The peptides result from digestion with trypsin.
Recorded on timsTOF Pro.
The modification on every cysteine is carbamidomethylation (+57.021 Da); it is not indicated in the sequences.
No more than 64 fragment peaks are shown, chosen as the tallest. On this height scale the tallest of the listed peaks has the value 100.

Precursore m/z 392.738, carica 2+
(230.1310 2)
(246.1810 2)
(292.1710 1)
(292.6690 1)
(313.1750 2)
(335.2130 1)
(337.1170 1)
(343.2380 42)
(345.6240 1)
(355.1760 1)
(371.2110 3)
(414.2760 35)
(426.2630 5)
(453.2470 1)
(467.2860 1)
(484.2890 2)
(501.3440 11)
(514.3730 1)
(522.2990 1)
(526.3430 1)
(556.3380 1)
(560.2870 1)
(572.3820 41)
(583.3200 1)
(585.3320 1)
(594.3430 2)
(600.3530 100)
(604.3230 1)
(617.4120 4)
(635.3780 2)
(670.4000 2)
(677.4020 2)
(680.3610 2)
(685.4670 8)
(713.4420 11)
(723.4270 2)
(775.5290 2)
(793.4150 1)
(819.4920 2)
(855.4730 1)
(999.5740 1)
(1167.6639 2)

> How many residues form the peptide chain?
It contains 7 residues.

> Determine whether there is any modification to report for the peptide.
Modifications to report: none.

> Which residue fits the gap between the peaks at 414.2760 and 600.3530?
The match is tryptophan (W): gap 186.0770, residue mass 186.0793.

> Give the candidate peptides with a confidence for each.
ALWAPVK
Confidence: 98%

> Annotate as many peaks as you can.
- 246.1810: y2
- 343.2380: y3
- 414.2760: y4
- 600.3530: y5
- 713.4420: y6
- 371.2110: b3
- 292.1710: y5-NH3^2